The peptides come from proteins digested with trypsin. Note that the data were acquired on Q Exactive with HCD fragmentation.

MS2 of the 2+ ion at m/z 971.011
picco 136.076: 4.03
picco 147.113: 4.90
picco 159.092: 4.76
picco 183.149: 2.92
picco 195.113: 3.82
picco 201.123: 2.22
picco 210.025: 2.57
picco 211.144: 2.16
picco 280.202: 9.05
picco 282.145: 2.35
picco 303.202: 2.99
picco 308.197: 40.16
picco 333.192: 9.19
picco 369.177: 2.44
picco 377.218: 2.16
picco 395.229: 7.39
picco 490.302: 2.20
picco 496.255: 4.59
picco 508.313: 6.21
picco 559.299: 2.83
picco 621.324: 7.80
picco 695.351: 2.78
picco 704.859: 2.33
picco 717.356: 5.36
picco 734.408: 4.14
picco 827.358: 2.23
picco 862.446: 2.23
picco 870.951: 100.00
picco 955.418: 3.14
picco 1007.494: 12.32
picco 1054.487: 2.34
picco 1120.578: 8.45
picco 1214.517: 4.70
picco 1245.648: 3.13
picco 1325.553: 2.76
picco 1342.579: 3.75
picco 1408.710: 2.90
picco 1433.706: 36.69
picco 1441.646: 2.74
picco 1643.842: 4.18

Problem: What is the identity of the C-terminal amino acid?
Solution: Lysine (K).

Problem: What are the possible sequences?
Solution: LSPPIPTDLPSQAQYWK
Confidence in the match: high, 99%

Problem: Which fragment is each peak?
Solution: 870.951: y15^2; 308.197: internal PPI; 1433.706: y12; 1007.494: y8; 333.192: y2; 1120.578: y9; 621.324: internal PPIPTD; 395.229: b4; 508.313: b5; 717.356: y12^2; 147.113: y1; 159.092: imm W; 496.255: y3; 1643.842: y14; 136.076: imm Y; 195.113: internal PP; 183.149: internal PI-CO; 695.351: y5; 282.145: internal SPP; 201.123: b2; 490.302: b5-H2O; 377.218: b4-H2O; 211.144: internal PI